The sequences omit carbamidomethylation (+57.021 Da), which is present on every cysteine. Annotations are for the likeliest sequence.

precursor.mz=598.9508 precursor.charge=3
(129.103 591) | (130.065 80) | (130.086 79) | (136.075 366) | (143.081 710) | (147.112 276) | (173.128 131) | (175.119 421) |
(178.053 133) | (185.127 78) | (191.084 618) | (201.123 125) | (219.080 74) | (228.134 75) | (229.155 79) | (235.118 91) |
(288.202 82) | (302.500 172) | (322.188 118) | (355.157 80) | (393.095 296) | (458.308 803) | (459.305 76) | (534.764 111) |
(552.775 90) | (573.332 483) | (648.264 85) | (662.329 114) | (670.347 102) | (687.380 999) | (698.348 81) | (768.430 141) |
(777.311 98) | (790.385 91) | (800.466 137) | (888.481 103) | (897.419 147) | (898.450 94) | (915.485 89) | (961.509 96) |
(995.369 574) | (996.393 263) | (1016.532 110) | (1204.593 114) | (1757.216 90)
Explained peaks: 175.12 -> y1 +R, 288.20 -> y2 +L, 458.31 -> y4 +GL, 573.33 -> y5 +D, 687.38 -> y6 +N, 800.47 -> y7 +I, 915.49 -> y8 +N[Deamidated], 1016.53 -> y9 +T, 1204.59 -> y11 +GM, 219.08 -> b2 +SM, 648.26 -> b6, 995.37 -> b9 +MTN[Deamidated], 670.35 -> y6-NH3, 898.45 -> y8-NH3, 191.08 -> a2, 228.13 -> internal-IN
Best match: SMEDKGMTN[Deamidated]INDGLLR
Estimated confidence: 99%
Precursor error: +1.0 ppm
Matched intensity: 50%
Backbone bonds with an ion: 11 of 15
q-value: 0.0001
From protein: Inter-alpha-trypsin inhibitor heavy chain H3 (ITIH3, Q06033)
Residues: 353-368
Species: Homo sapiens
Observed mass: 1793.831 Da
Order not fixed by the main ion series: S1-M2, E3-K5, G13-L14

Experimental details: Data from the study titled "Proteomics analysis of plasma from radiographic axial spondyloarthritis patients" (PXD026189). Organism: Homo sapiens. Conditions of this sample: material: depleted plasma; treatment: adalimumab; clinical group: axial spondyloarthritis, non-responder. The proteins had been digested by trypsin. Data were collected on Q Exactive HF.